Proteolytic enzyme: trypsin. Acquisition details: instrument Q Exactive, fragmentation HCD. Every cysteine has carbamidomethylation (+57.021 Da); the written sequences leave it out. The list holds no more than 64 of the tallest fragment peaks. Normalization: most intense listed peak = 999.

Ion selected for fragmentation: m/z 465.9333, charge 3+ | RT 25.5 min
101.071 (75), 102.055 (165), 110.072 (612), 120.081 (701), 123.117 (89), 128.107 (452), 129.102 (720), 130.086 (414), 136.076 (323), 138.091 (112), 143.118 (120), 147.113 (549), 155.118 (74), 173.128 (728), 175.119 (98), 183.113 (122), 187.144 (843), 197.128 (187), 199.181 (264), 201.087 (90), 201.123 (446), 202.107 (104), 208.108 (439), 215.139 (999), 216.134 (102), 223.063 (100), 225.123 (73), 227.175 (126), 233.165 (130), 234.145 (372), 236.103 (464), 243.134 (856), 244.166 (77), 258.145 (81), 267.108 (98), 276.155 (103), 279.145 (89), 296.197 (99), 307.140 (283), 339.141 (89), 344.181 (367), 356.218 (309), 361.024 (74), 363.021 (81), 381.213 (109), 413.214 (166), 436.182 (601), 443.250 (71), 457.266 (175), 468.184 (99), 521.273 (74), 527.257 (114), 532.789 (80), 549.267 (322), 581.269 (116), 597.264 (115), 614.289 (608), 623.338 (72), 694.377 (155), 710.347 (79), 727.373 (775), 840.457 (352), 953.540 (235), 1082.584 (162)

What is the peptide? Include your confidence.
VTLELILSNHEK (0.99)

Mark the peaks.
102.055  imm. E
110.072  imm. H
129.102  y1-H2O
130.086  y1-NH3
147.113  y1
173.128  a2
183.113  b2-H2O
201.123  b2
258.145  y2-H2O
276.155  y2
296.197  b3-H2O
339.141  internal SNH
344.181  internal TLE
356.218  internal LEL
413.214  y3
443.250  b4
457.266  internal TLEL
468.184  internal SNHE
527.257  y4
532.789  y9-H2O^2
597.264  y5-NH3
614.289  y5
710.347  y6-NH3
727.373  y6
840.457  y7
953.540  y8
1082.584  y9